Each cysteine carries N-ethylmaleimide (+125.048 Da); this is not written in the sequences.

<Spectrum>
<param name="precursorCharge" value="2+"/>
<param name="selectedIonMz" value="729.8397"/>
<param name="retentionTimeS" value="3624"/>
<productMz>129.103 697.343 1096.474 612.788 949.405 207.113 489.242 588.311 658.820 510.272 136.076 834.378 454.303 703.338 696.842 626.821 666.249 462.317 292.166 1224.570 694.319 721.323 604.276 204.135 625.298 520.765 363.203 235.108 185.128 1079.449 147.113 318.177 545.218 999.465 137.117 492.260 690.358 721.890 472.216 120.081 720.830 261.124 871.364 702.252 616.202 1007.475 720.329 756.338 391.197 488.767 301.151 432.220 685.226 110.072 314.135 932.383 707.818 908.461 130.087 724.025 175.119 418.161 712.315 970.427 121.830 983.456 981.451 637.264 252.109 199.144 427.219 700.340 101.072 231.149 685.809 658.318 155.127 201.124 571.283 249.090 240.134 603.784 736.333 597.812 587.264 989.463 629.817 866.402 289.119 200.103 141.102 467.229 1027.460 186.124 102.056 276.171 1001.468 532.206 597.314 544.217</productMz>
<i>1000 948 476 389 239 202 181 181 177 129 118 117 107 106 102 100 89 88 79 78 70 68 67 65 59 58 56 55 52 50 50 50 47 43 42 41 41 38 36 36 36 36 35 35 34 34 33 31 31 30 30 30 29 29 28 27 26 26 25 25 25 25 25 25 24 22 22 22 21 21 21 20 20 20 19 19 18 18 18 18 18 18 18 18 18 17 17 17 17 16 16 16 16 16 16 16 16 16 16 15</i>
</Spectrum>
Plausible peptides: {"AYKFDMDVGNNGK": "confident"}
Monoisotopic mass: 1457.6609 Da
Mass error: +2.7 ppm
Bonds covered: 12 of 12
Source protein: Dolichyl-diphosphooligosaccharide--protein glycosyltransferase subunit 2 (OstDelta, Q7K110)
Location: 460-472
Residues whose order the peaks leave open: none
Assignments: [(147.113, "y1"), (204.135, "y2"), (318.177, "y3"), (432.220, "y4"), (489.242, "y5"), (588.311, "y6"), (703.338, "y7"), (834.378, "y8"), (949.405, "y9"), (1096.474, "y10"), (1224.570, "y11"), (612.788, "y11++"), (694.319, "y12++"), (235.108, "b2"), (363.203, "b3"), (510.272, "b4"), (625.298, "b5"), (756.338, "b6"), (871.364, "b7"), (970.427, "b8"), (1027.460, "b9"), (129.103, "y1-H2O"), (130.087, "y1-NH3"), (186.124, "y2-H2O"), (301.151, "y3-NH3"), (472.216, "y5-NH3"), (571.283, "y6-NH3"), (932.383, "y9-NH3"), (1079.449, "y10-NH3"), (603.784, "y11-H2O++"), (604.276, "y11-NH3++"), (685.809, "y12-NH3++"), (492.260, "b4-H2O"), (207.113, "a2"), (999.465, "a9"), (720.830, "precursor-H2O++"), (721.323, "precursor-NH3++"), (276.171, "internal-KF"), (292.166, "internal-YK"), (391.197, "internal-KFD"), (120.081, "Imm-F"), (136.076, "Imm-Y")]

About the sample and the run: The sample was sourced from Drosophila melanogaster. Conditions of this sample: strain: S2R+; material: cells; silac mix: Hakai knockdown (heavy) vs lacZ control knockdown (light), forward. Protease used: trypsin. Recorded with HCD fragmentation (instrument: Q Exactive Plus).